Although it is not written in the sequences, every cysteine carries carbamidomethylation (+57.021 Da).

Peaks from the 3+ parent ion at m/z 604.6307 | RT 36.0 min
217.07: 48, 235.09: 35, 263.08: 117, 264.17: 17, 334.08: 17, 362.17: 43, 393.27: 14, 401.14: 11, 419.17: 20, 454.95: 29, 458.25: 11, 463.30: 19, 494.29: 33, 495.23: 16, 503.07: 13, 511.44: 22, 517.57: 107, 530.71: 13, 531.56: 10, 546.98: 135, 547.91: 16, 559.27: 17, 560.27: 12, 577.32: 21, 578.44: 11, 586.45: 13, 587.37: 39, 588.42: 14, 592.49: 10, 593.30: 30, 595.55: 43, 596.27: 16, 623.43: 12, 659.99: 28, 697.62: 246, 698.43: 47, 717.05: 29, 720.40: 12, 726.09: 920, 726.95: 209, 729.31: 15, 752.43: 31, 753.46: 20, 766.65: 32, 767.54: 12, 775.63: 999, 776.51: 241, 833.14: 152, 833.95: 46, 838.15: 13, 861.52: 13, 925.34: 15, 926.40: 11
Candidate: FDVGWDALREETFAR
Reliability: 99%
Explained intensity: 72% | Cleavages seen: 8 of 14 | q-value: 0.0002 | From protein: Arylsulfatase AtsD (atsD, A0A2I7W4C5) | Taxon: Mycobacterium tuberculosis | Observed mass: 1810.870 Da | Residues the ladder does not order: W5-D6, A7-L8, T12-R15
Labelled peaks: 494.29 is y4, 752.43 is y6 +EE, 454.95 is y7 2+ +R, 546.98 is y9 2+ +AL, 697.62 is y11 2+ +WD, 726.09 is y12 2+ +G, 775.63 is y13 2+ +V, 517.57 is y13 3+, 833.14 is y14 2+ +D, 263.08 is b2 +FD, 362.17 is b3 +V, 659.99 is b11 2+, 717.05 is y12-H2O 2+, 235.09 is a2, 577.32 is a5, 753.46 is y6 isotope

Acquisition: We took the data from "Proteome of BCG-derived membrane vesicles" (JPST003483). Sampled organism(s): Mycobacterium tuberculosis variant bovis BCG. Sample conditions: strain: BCG; material: membrane vesicles; extract: SDS-PAGE in-gel tryptic digest. The protease here was trypsin. For these measurements the instrument was LTQ Orbitrap Velos Pro. Fragment tolerance: 0.5 m/z.